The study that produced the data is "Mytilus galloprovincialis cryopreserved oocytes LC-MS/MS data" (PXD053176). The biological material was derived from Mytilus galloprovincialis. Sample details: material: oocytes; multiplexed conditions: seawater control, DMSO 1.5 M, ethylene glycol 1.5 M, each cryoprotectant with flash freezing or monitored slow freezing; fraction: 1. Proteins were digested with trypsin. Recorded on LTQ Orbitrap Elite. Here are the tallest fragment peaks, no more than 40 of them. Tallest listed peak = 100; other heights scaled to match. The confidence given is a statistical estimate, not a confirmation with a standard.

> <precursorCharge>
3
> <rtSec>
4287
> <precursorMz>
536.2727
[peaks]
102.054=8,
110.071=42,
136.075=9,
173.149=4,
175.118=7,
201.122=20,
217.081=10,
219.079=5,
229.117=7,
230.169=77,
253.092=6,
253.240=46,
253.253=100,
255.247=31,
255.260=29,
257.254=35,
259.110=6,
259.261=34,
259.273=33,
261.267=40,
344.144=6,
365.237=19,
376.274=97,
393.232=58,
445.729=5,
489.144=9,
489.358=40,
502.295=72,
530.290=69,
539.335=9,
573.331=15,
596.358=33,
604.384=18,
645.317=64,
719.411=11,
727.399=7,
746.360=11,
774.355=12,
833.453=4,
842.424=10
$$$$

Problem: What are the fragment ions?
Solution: 376.27: y1, 489.36: y2, 604.38: y3, 719.41: y4, 833.45: y5, 393.23: b1, 530.29: b2, 645.32: b3, 774.36: b4, 365.24: a1, 502.30: a2, 746.36: a4, 201.12: int DL-CO, 229.12: int DL, 253.09: int HD, 344.14: int DDL, 102.05: imm E, 110.07: imm H, 136.08: imm Y, 230.17: cleaved tag

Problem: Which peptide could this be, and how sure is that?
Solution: (+229.16)-YHDENDDLK(+229.16) (confidence 99%)

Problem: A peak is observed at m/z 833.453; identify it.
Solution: Peak at m/z 833.453, assigned y5: the last 5 residues (NDDLK), charge 1+.

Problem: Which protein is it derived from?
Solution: Nucleoprotein TPR (MGAL_10B042944, A0A8B6CXG1), residues 34 to 42.

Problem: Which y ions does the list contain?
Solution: y1, y2, y3, y4 and y5.